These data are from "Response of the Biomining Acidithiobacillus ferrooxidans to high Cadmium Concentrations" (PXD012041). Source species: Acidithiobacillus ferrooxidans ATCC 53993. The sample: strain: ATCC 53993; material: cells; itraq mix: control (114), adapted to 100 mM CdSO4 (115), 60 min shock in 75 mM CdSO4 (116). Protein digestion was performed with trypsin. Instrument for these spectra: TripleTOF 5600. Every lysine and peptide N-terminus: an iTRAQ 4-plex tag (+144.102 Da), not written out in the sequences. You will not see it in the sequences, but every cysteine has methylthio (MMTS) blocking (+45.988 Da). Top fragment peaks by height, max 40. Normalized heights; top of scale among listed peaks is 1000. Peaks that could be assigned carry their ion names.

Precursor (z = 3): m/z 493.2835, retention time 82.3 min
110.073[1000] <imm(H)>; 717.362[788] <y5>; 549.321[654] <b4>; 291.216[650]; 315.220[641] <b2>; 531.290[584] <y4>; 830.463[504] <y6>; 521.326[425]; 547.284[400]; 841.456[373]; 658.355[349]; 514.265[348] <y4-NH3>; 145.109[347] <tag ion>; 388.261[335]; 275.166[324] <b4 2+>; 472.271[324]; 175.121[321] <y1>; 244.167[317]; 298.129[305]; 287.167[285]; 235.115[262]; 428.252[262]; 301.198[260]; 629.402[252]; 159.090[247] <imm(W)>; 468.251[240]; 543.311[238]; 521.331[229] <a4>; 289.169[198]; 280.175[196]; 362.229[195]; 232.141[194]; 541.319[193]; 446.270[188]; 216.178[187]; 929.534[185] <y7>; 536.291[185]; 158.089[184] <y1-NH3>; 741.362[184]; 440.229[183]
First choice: VAPHVLWQVER, probability 0.99
Formula: C66[13C]3H108N19[15N]O16; Mass error: -2.5 ppm; Backbone bonds with an ion: 6 of 10